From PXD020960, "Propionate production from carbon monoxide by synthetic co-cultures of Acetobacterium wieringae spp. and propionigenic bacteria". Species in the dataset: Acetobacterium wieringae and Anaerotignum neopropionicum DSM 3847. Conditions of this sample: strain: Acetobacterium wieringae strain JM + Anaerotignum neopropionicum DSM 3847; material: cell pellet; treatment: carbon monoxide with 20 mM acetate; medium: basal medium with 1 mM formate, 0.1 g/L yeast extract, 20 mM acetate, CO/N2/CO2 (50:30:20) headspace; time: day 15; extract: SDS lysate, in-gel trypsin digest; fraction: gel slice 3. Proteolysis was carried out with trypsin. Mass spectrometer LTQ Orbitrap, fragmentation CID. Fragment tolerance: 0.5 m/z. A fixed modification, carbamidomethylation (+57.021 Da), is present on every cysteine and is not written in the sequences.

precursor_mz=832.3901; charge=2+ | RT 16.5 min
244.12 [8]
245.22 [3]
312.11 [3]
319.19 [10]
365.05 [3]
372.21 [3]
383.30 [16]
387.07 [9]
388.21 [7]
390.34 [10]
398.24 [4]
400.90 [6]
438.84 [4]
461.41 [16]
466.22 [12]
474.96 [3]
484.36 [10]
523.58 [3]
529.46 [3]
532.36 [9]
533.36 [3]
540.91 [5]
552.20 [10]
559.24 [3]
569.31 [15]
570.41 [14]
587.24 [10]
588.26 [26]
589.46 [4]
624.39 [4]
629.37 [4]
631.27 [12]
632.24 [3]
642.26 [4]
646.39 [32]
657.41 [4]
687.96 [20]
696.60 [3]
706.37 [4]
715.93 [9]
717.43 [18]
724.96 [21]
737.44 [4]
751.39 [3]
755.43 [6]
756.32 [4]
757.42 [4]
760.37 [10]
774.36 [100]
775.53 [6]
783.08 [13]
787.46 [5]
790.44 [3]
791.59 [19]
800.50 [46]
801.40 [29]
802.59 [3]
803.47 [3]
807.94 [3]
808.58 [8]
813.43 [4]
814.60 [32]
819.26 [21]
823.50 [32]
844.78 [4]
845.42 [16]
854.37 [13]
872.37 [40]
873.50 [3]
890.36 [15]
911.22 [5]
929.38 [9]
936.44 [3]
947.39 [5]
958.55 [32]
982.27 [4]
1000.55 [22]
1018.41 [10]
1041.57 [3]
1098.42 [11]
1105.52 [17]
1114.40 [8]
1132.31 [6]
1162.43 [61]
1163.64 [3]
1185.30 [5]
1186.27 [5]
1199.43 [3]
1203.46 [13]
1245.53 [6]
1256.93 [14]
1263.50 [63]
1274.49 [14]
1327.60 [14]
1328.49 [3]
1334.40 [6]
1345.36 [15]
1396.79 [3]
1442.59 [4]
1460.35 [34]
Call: SGAGGATGM[+15.9949]LAGANAAADGK - 0.99
Mods: oxidation on M9
Matched intensity: 61%
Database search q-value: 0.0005
Organism: Anaerotignum neopropionicum
Measured neutral mass: 1662.766 Da
Peak annotations:
  774.36 y9
  1263.50 y14
  1162.43 y13
  872.37 b11-H2O
  1460.35 b18
  958.55 y11
  646.39 y7
  823.50 prec-H2O 2+
  1000.55 b13-H2O
  724.96 y17 2+
  819.26 b10
  717.43 y8
  1105.52 y12
  383.30 b6-H2O
  461.41 y5
  845.42 y10
  890.36 b11
  1345.36 b17
  1327.60 b17-H2O
  1274.49 b16
  1203.46 b15
  760.37 y18 2+
  390.34 y4
  319.19 y3
  484.36 b7-H2O
  1018.41 b13
  715.93 y17-H2O 2+
  532.36 y6
  929.38 b12-H2O
  1114.40 b14-H2O
  1245.53 y14-H2O
  775.53 y9 iso1
  1132.31 b14
  947.39 b12
  629.37 y7-NH3
  706.37 b9
  1442.59 b18-H2O
  372.21 y4-H2O
  312.11 b5-H2O
  873.50 b11-H2O iso1
  533.36 y6 iso1
  559.24 b8